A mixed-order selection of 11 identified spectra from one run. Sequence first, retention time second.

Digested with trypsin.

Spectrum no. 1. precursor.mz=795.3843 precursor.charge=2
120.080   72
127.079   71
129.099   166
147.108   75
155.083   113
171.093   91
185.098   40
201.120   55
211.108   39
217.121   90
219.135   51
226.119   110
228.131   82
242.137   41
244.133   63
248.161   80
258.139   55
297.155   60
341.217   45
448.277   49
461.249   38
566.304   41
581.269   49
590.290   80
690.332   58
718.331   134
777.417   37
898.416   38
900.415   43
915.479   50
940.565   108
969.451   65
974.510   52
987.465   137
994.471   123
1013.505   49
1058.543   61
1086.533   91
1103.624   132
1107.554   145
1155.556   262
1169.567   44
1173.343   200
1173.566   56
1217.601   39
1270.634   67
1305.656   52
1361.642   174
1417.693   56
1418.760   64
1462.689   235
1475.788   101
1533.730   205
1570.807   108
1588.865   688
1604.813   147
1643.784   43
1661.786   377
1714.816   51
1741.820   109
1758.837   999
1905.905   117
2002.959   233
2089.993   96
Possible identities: {"VETHNHPTAVSPFPG": "confident, 99%"}
Interpreted peaks:
imm. F	120.080
y2-H2O+	155.083
a2+	201.120
b2-H2O+	211.108
b5+	581.269
a6+	690.332
b6+	718.331
b8-H2O+	898.416
b9-H2O+	969.451
b9+	987.465
a10+	1058.543
b10+	1086.533
b11-H2O+	1155.556
b11+	1173.566
b12+	1270.634
y13+	1361.642
b13+	1417.693
RT: 12.2 min

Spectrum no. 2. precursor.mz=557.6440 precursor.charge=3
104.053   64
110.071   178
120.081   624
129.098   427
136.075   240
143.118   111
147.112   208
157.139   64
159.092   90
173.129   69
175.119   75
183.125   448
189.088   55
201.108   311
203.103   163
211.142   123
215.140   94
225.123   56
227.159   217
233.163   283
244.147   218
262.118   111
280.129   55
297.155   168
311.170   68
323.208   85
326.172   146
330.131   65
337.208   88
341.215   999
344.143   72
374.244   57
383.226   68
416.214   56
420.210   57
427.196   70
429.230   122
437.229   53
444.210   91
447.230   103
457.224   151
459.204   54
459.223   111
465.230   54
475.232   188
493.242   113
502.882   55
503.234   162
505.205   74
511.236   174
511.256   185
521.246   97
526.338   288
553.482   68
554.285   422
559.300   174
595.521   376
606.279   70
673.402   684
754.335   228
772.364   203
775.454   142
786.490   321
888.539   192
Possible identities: {"PIDLDMSILFGKPPK": "confident, 99%"}
Interpreted peaks:
imm. M	104.053
imm. F	120.081
y1+	147.112
b2+	211.142
y3-H2O+	323.208
b3+	326.172
y6++	337.208
y3+	341.215
internal DLD	344.143
internal ILF	374.244
y5+	526.338
b5+	554.285
y6+	673.402
b7-H2O+	754.335
b7+	772.364
y7+	786.490
RT: 65.7 min

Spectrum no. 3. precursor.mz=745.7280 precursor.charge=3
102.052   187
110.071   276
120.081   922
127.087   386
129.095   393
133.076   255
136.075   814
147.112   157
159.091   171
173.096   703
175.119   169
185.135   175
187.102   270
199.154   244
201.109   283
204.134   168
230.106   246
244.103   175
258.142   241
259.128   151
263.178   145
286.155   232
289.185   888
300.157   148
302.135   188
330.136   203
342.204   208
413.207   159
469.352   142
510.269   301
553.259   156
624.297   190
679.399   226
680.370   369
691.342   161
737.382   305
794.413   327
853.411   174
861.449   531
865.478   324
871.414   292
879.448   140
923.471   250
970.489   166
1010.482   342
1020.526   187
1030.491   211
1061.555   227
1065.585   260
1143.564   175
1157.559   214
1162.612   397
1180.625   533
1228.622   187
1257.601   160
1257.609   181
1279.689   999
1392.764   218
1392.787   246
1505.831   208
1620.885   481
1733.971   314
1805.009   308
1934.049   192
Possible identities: {"TAEEALDLIVDSIKLAGYEGK": "confident, 99%"}
Interpreted peaks:
imm. Y	136.075
y1+	147.112
y2+	204.134
internal ALD	300.157
b3+	302.135
internal LDL	342.204
y5+	553.259
y6+	624.297
y7+	737.382
y8+	865.478
y10+	1065.585
y11-H2O+	1162.612
y11+	1180.625
b12+	1257.609
y12+	1279.689
y13+	1392.764
y15+	1620.885
y16+	1733.971
y17+	1805.009
y18+	1934.049
RT: 84.7 min

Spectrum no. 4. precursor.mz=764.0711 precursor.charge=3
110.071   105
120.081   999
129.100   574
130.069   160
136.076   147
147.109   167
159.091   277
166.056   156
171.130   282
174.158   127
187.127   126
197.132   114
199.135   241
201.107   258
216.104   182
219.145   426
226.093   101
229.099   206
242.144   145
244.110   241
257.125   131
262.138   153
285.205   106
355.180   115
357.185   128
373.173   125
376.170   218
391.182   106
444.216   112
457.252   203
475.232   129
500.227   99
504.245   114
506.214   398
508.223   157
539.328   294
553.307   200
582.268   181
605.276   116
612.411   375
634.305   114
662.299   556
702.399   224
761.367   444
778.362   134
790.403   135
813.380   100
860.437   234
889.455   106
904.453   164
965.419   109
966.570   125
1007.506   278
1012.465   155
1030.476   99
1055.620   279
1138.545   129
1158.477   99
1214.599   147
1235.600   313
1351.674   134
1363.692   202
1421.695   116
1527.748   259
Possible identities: {"KVVITAPSSTAPMFVVGVN[Deamidated]EDK": "confident, 99%"}
Interpreted peaks:
imm. F	120.081
y2+	262.138
y3-H2O+	373.173
internal PMF	376.170
y3+	391.182
y4+	506.214
y5+	605.276
b6+	612.411
y6+	662.299
y7+	761.367
y8+	860.437
b10-H2O+	966.570
y9+	1007.506
b11+	1055.620
y10+	1138.545
y11+	1235.600
RT: 46.6 min

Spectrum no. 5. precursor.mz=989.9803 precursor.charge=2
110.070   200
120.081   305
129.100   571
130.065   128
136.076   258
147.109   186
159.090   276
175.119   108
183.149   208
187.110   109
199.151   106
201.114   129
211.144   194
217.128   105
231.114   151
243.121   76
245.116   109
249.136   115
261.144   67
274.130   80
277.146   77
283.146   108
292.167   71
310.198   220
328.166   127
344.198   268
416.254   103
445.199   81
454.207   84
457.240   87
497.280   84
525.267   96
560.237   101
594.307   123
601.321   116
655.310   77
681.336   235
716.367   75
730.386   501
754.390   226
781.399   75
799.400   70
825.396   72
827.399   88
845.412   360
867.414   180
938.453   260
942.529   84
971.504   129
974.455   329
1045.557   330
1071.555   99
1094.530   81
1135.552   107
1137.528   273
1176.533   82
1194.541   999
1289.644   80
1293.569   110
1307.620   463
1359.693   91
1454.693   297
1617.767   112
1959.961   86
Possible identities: {"FTLYFLGYEN[Deamidated]GQEGIAR": "confident, 99%"}
Interpreted peaks:
imm. F	120.081
imm. Y	136.076
y1+	175.119
b2-H2O+	231.114
b3-H2O+	344.198
a4+	497.280
b4+	525.267
y7+	730.386
y8-H2O+	827.399
y8+	845.412
y9+	974.455
y10+	1137.528
y11-H2O+	1176.533
y11+	1194.541
y12+	1307.620
y13+	1454.693
y14+	1617.767
RT: 67.5 min

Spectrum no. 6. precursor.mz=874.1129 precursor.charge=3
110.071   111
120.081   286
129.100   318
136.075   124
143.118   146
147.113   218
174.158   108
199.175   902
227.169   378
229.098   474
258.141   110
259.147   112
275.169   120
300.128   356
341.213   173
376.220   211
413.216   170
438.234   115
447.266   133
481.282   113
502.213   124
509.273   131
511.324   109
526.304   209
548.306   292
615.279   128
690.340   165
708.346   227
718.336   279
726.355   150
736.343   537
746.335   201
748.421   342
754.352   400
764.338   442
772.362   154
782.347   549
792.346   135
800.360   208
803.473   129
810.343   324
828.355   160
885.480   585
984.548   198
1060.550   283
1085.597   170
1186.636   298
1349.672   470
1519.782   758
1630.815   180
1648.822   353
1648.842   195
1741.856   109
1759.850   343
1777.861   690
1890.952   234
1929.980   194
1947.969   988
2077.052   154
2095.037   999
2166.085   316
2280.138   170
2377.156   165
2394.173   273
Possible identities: {"IINNAFGIEEGLM[Dioxidation]TTVHSITATQK": "probable, 90%"}
Interpreted peaks:
imm. H	110.071
imm. F	120.081
y1+	147.113
y2-NH3+	258.141
y2+	275.169
internal NNA	300.128
b3+	341.213
y3+	376.220
internal INNA	413.216
b4-NH3+	438.234
b5-NH3+	509.273
b5+	526.304
y5+	548.306
y7+	748.421
y8+	885.480
y9+	984.548
y10+	1085.597
y11+	1186.636
y12+	1349.672
y14+	1519.782
y15-H2O+	1630.815
y15+	1648.822
y16-H2O+	1759.850
y16+	1777.861
y17+	1890.952
y18-H2O+	1929.980
y18+	1947.969
y19-H2O+	2077.052
y19+	2095.037
y20+	2166.085
y21+	2280.138
y22-NH3+	2377.156
y22+	2394.173
RT: 61.5 min

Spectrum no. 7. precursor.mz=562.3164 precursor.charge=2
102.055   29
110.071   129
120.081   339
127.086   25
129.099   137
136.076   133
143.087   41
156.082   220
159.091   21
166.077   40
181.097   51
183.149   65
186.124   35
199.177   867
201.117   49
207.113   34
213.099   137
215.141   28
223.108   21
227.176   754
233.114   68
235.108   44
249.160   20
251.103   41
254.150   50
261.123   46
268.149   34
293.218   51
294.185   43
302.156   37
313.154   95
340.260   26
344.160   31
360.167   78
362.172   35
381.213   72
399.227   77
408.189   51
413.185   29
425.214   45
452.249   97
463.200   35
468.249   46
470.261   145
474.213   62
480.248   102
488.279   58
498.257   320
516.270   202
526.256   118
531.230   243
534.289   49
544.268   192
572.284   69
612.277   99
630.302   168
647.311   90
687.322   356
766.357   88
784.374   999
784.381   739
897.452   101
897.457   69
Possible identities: {"LILPGVGNFGH": "probable, 95%"}
Interpreted peaks:
imm. H	110.071
imm. F	120.081
y2+	213.099
b2+	227.176
internal PGV	254.150
b3+	340.260
y7++	344.160
y3+	360.167
internal PGVGN	425.214
y4+	474.213
y5+	531.230
internal PGVGNF	572.284
y6+	630.302
y7+	687.322
y8+	784.374
y9+	897.457
RT: 52.2 min

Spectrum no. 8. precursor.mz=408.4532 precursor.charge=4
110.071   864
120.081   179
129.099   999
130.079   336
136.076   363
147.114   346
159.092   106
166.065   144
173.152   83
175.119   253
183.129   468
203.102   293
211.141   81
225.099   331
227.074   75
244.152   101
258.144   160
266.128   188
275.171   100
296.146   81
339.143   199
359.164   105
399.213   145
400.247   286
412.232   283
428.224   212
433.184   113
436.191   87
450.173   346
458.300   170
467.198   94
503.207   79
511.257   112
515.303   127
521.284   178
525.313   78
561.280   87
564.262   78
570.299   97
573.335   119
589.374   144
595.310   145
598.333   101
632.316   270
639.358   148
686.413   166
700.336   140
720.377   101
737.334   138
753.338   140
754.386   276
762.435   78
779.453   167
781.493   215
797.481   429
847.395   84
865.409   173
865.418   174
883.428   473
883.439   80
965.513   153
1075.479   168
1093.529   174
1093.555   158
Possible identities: {"AQSHNPIEDNLHQK": "confident, 99%"}
Interpreted peaks:
imm. H	110.071
y1+	147.114
y2-NH3+	258.144
y2+	275.171
internal SHN	339.143
y3+	412.232
internal SHNP	436.191
internal QSHN	467.198
y4+	525.313
y10-H2O++	595.310
y5+	639.358
y6+	754.386
y7-H2O+	865.418
y7+	883.428
y9+	1093.555
RT: 6.4 min

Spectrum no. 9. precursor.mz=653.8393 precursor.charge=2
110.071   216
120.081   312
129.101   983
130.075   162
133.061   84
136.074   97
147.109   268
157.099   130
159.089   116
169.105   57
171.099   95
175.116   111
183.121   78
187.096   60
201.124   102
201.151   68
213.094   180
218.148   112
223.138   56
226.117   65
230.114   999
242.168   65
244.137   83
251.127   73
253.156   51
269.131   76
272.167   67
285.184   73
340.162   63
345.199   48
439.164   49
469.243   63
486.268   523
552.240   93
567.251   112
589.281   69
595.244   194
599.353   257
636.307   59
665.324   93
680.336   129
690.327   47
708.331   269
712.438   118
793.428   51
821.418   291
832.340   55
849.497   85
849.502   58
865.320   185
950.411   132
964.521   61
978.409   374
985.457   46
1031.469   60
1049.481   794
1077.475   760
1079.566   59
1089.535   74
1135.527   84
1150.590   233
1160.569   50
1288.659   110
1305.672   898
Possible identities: {"GVADDHILPGNAK": "confident, 99%"}
Interpreted peaks:
imm. H	110.071
a2+	129.101
b2+	157.099
y2-NH3+	201.124
y2+	218.148
internal PGNA	340.162
y5-NH3+	469.243
y5+	486.268
a6+	567.251
b6+	595.244
y6+	599.353
a7+	680.336
b7-H2O+	690.327
b7+	708.331
y7+	712.438
a8+	793.428
b8+	821.418
y8+	849.497
y9+	964.521
b11+	1089.535
y11+	1150.590
b12+	1160.569
RT: 15.8 min

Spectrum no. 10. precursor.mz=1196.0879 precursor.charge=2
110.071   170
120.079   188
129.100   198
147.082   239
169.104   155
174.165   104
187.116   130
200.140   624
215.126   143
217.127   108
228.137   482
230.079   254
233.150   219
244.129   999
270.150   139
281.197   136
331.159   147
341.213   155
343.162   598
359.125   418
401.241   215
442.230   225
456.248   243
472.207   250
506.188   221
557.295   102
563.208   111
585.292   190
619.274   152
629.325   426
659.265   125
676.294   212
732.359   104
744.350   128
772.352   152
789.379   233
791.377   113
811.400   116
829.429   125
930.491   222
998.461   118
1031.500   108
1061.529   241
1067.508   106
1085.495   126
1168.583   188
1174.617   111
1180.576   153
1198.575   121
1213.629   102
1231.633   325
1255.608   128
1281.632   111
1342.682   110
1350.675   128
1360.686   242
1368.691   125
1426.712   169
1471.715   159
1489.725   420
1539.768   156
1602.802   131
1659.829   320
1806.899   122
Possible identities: {"IINDEFGIEEGLMTTVHSITAT": "confident, 98%"}
Interpreted peaks:
imm. H	110.071
imm. F	120.079
b3+	341.213
internal IND	343.162
b4+	456.248
internal INDE	472.207
internal NDEF	506.188
a5+	557.295
b5+	585.292
y6+	629.325
b6+	732.359
b7-NH3+	772.352
b7+	789.379
y8+	829.429
y9+	930.491
b9+	1031.500
y10+	1061.529
y11+	1174.617
y12-H2O+	1213.629
y12+	1231.633
y13-H2O+	1342.682
y13+	1360.686
y14-H2O+	1471.715
y14+	1489.725
y15+	1602.802
y16+	1659.829
y17+	1806.899
RT: 84.2 min

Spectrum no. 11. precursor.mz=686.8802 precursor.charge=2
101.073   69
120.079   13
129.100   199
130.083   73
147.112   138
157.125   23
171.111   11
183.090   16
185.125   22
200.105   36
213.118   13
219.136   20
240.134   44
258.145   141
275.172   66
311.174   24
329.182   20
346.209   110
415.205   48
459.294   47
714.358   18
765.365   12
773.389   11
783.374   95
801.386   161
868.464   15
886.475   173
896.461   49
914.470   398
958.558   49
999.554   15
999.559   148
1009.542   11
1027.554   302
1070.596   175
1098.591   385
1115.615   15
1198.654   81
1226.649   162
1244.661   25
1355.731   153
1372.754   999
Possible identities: {"SGNRPTTSILAQK": "confident, 99%"}
Interpreted peaks:
y1+	147.112
internal AQ	200.105
y2-NH3+	258.145
y2+	275.172
y3-NH3+	329.182
y3+	346.209
b4+	415.205
y4+	459.294
b7+	714.358
a8+	773.389
b8-H2O+	783.374
b8+	801.386
a9+	886.475
b9-H2O+	896.461
b9+	914.470
y9+	958.558
a10+	999.559
b10-H2O+	1009.542
b10+	1027.554
a11+	1070.596
b11+	1098.591
a12+	1198.654
b12+	1226.649
precursor+	1372.754
RT: 16.9 min